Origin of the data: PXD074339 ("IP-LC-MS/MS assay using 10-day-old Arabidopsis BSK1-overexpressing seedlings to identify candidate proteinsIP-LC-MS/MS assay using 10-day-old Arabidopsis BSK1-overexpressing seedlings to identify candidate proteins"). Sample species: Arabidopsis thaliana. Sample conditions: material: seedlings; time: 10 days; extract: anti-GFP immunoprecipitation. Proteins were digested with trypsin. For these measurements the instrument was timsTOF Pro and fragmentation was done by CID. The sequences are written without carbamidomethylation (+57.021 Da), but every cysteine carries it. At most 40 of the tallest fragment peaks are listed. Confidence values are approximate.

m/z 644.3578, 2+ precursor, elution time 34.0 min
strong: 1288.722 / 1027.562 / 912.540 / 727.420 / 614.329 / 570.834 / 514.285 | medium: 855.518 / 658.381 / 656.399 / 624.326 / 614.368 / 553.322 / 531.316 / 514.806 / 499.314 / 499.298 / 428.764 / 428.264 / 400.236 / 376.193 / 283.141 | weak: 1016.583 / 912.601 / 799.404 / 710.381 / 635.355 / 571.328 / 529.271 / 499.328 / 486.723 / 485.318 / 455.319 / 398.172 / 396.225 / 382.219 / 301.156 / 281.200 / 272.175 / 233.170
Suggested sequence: FLDGKLDVQPR (secure, 99%)
Modifications: none
Formula: C58H94N16O17
Cleavages seen: 9 of 10
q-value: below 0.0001
Order not fixed by the main ion series: P10-R11
Fragment assignments: 233.170 = a2, 272.175 = y2, 301.156 = int DGK, 376.193 = b3, 400.236 = y3, 428.264 = y7++, 499.298 = y4, 514.285 = y9++, 570.834 = y10++, 614.329 = y5, 635.355 = precursor-H2O++, 656.399 = b6-H2O, 710.381 = y6-NH3, 727.420 = y6, 855.518 = y7, 912.540 = y8, 1027.562 = y9